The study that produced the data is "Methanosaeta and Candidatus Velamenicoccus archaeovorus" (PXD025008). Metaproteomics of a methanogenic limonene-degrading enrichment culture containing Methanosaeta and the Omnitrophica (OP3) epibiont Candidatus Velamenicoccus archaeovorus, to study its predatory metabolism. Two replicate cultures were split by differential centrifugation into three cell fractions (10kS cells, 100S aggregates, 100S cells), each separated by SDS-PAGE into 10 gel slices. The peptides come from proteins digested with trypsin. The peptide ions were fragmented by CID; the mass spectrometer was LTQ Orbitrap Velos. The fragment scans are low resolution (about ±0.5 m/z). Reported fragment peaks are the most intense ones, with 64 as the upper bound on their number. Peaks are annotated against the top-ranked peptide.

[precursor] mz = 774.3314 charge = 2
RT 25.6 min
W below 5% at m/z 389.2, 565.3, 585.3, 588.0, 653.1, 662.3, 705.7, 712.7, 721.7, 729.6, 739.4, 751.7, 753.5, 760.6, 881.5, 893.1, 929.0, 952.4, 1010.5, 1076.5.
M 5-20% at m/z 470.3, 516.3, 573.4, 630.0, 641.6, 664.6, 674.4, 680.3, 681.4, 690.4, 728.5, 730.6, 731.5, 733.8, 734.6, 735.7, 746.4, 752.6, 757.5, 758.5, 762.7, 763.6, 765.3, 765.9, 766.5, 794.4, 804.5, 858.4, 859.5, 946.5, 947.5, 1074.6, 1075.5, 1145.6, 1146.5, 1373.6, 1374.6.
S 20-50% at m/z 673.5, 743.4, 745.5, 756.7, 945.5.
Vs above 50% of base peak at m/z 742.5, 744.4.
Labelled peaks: y4 (516.3), y6 (744.4), y7 (858.4), y8 (945.5), y9 (1074.6), y10 (1145.6), y10^2+ (573.4), y11^2+ (630.0), y12^2+ (673.5), b7 (690.4), b13 (1373.6), b6-H2O (585.3), p-H2O^2+ (765.3), y6 isotope (745.5), y7 isotope (859.5), y8 isotope (946.5), y9 isotope (1075.5), y10 isotope (1146.5)
Leading candidate: SDSLAESNPMM[+15.9949]GHR
Confidence in the match: fairly confident
Next best: SDSLAESNPM[+15.9949]MGHR, doubtful
Mods: oxidation on M11; Calculated mass: 1546.6504 Da; Error: -1.4 ppm; Share of listed intensity explained: 40%; Cleavages seen: 9 of 13; Neutral mass: 1546.648 Da